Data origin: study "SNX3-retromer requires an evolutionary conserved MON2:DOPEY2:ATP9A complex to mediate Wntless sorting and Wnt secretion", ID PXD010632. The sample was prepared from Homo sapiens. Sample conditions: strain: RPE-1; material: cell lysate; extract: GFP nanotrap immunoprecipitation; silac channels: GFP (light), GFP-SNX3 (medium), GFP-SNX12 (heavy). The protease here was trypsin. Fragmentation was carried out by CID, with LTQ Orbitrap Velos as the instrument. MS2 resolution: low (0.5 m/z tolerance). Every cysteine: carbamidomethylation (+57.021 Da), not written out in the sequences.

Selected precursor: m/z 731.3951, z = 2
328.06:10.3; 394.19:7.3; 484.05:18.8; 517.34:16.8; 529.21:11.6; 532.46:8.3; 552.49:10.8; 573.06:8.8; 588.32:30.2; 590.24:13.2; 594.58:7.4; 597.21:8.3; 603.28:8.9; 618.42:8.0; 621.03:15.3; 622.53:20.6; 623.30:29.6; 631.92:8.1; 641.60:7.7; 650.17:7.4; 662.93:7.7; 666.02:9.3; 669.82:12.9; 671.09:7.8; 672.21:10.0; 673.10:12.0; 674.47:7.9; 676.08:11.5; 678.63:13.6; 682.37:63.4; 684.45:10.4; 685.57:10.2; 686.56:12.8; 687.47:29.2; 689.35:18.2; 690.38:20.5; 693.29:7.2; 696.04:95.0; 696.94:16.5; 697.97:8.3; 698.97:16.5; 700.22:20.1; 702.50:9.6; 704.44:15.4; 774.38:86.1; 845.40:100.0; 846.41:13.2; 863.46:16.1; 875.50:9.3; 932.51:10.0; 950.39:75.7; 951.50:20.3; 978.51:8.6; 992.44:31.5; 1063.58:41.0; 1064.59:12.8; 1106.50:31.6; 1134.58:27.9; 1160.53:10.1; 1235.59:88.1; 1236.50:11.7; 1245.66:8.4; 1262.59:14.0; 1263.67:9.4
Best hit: AQQALSELHTVEK[+8.0142], 99%
Calculated mass: 1460.7715 Da
Error: +2.9 ppm
Share of listed intensity explained: 32%
Backbone bonds with an ion: 8 of 12
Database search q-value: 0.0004
Taxon: Homo sapiens
Measured neutral mass: 1460.776 Da
Fragment ions:
328.06:10.3 = b3; 394.19:7.3 = unassigned; 484.05:18.8 = y4 or a5; 517.34:16.8 = unassigned; 529.21:11.6 = unassigned; 532.46:8.3 = y9(2+); 552.49:10.8 = unassigned; 573.06:8.8 = unassigned; 588.32:30.2 = unassigned; 590.24:13.2 = unassigned; 594.58:7.4 = unassigned; 597.21:8.3 = unassigned; 603.28:8.9 = y5-H2O; 618.42:8.0 = unassigned; 621.03:15.3 = y5; 622.53:20.6 = unassigned; 623.30:29.6 = unassigned; 631.92:8.1 = y11(2+); 641.60:7.7 = unassigned; 650.17:7.4 = unassigned; 662.93:7.7 = unassigned; 666.02:9.3 = unassigned; 669.82:12.9 = unassigned; 671.09:7.8 = unassigned; 672.21:10.0 = unassigned; 673.10:12.0 = unassigned; 674.47:7.9 = unassigned; 676.08:11.5 = unassigned; 678.63:13.6 = unassigned; 682.37:63.4 = unassigned; 684.45:10.4 = unassigned; 685.57:10.2 = unassigned; 686.56:12.8 = unassigned; 687.47:29.2 = unassigned; 689.35:18.2 = unassigned; 690.38:20.5 = unassigned; 693.29:7.2 = unassigned; 696.04:95.0 = y12(2+); 696.94:16.5 = unassigned; 697.97:8.3 = unassigned; 698.97:16.5 = unassigned; 700.22:20.1 = unassigned; 702.50:9.6 = unassigned; 704.44:15.4 = unassigned; 774.38:86.1 = unassigned; 845.40:100.0 = unassigned; 846.41:13.2 = unassigned; 863.46:16.1 = y7; 875.50:9.3 = unassigned; 932.51:10.0 = y8-H2O; 950.39:75.7 = y8; 951.50:20.3 = y8 isotope; 978.51:8.6 = b9; 992.44:31.5 = unassigned; 1063.58:41.0 = y9; 1064.59:12.8 = y9 isotope; 1106.50:31.6 = unassigned; 1134.58:27.9 = y10; 1160.53:10.1 = b11-H2O; 1235.59:88.1 = unassigned; 1236.50:11.7 = unassigned; 1245.66:8.4 = y11-NH3; 1262.59:14.0 = y11; 1263.67:9.4 = y11 isotope